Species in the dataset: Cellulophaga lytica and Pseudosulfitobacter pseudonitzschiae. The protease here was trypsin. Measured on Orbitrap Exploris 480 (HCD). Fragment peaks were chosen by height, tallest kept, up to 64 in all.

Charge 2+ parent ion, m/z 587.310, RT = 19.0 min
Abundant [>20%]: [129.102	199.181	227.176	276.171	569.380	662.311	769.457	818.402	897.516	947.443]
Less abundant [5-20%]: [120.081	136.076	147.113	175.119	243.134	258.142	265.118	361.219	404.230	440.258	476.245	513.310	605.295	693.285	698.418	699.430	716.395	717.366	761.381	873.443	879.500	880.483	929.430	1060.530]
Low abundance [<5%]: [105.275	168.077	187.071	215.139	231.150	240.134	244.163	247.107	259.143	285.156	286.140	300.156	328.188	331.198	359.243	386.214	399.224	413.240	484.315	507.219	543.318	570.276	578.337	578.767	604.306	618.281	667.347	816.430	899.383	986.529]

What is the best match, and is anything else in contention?
IIEGVGEDVSR
Estimated confidence: very strong

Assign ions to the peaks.
  947.443 y9
  199.181 a2
  662.311 y6
  818.402 y8
  227.176 b2
  929.430 y9-H2O
  1060.530 y10
  761.381 y7
  175.119 y1
  361.219 y3
  476.245 y4
  605.295 y5
  399.224 internal-IEGV
  300.156 internal-IEG
  413.240 b4
  286.140 internal-EGV
Another precursor seems to contribute: FKQAEPLLAR (2+, m/z 586.84): b2 276.171, y3 359.243, b3 404.230, y5 569.380, b5 604.306, y6 698.418, y7 769.457, y8 897.516